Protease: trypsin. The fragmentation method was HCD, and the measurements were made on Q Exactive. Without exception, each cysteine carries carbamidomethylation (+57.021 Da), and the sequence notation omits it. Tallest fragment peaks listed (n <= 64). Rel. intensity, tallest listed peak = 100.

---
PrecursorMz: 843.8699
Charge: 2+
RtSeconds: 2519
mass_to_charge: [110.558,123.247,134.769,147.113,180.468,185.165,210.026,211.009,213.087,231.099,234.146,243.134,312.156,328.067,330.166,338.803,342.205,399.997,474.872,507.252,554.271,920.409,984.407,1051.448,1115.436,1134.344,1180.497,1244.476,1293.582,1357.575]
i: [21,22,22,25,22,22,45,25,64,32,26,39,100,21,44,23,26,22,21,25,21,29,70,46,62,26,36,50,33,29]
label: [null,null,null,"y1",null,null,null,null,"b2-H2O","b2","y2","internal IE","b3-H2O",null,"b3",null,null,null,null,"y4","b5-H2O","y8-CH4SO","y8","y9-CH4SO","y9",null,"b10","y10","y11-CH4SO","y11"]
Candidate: ETVIEMSDQM[Oxidation]CLSK
Est. probability: 99%
Chemical formula: C67H115N17O27S3
Precursor mass error: -3.4 ppm
Explained intensity: 70%
Backbone bonds with an ion: 8 of 13
Neutral mass: 1685.725 Da